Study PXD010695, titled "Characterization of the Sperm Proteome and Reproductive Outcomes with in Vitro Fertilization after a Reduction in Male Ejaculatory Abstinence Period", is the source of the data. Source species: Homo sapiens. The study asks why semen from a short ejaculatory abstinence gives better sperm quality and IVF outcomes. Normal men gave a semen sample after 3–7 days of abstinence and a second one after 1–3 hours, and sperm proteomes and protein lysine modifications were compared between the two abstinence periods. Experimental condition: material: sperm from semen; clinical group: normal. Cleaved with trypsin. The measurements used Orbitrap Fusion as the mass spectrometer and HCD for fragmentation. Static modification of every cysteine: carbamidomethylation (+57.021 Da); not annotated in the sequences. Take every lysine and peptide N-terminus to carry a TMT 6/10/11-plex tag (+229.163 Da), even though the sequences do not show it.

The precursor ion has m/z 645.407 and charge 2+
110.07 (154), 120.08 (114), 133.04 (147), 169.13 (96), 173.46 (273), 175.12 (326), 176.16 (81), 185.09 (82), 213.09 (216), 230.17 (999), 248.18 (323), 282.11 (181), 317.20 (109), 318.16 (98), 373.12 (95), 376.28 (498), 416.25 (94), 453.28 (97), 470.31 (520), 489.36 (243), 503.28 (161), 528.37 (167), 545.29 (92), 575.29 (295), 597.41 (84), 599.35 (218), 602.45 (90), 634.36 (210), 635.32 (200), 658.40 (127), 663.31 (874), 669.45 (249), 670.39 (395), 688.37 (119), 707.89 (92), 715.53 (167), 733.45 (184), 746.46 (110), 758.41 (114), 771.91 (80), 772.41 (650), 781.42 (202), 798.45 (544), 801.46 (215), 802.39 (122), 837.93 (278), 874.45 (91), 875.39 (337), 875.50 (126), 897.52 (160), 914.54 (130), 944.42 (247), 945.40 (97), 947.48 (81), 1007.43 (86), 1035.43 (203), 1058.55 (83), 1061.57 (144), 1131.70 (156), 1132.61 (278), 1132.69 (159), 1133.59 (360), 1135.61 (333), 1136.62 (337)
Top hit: TEDIIIK
Confidence: 80%
Competing matches: TEDILLK 10%
The sequence fits with Ile and with Leu.
Peak annotations, assuming the first: tag ion = 230.17; y1+ = 376.28; y2+ = 489.36; b3+ = 575.29; y3+ = 602.45; b4+ = 688.37; y4+ = 715.53; b5+ = 801.46; b6+ = 914.54
Likely interfering peptide: SWCPDCVQAEPVVR (3+, m/z 644.65): y1+ = 175.12; y4+ = 470.31; b2+ = 503.28; y5+ = 599.35; b3+ = 663.31; y6+ = 670.39; y7+ = 798.45; b5+ = 875.39; y8+ = 897.52; b6+ = 1035.43